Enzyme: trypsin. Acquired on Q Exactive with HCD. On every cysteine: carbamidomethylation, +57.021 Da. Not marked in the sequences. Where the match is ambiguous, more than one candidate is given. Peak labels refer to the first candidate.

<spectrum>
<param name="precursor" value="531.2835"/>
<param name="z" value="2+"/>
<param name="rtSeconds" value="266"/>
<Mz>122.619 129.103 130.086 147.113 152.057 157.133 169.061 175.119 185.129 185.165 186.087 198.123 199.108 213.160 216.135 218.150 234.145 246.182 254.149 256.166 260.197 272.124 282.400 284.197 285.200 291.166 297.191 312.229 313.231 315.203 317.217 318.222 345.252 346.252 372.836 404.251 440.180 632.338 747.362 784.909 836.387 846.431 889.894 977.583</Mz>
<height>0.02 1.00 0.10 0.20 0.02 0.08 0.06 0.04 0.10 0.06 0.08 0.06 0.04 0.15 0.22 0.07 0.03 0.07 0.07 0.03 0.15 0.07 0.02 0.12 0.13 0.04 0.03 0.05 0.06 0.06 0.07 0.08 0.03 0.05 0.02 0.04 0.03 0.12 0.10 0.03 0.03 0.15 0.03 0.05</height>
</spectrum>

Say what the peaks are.
* 129.103 = y1-H2O
* 130.086 = y1-NH3
* 147.113 = y1
* 198.123 = b2-H2O
* 199.108 = b2-NH3
* 216.135 = b2
* 234.145 = y2
* 272.124 = internal-VDG
* 291.166 = y3
* 297.191 = b3-H2O
* 315.203 = b3
* 404.251 = y4
* 632.338 = y7
* 747.362 = y8
* 846.431 = y9

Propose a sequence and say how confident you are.
SKVDGGNLGSK (0.99)

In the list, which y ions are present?
y1, y2, y3, y4, y7, y8 and y9.

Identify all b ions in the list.
b2 and b3.

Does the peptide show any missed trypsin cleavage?
After K2; 1 in total.